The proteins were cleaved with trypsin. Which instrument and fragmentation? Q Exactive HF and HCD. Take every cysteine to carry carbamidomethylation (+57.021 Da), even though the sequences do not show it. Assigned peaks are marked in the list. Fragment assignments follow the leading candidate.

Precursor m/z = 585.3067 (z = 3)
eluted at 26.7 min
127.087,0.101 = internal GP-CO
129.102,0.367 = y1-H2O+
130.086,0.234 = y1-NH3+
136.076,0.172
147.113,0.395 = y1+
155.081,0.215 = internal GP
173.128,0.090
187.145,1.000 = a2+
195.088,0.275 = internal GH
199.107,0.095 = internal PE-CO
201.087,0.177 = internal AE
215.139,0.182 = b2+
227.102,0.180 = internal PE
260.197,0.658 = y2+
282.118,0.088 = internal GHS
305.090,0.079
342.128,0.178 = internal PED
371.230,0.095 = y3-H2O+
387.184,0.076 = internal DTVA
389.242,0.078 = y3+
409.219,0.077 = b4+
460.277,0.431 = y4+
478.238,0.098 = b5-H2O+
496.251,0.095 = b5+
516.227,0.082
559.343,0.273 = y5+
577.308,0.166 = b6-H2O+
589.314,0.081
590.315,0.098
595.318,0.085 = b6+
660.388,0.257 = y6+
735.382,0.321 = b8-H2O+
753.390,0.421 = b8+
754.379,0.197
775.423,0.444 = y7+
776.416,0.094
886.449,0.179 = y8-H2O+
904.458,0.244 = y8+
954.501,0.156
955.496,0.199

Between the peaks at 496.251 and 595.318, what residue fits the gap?
gap=99.067; residue=valine (V); residue mass=99.068

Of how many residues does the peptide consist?
Length: 17 residues.

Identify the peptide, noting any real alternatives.
TIGHSVTGPEDTVAELK
Estimated probability: 99%

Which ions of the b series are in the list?
b2, b4, b5, b6 and b8.

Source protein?
Phosphomannomutase (SMACR_00611, A0A8S8ZKK7), residues 246 to 262.

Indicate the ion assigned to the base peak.
The peak at m/z 187.145 is assigned to a2+, which represents the first 2 residues (TI), charge 1+, minus CO.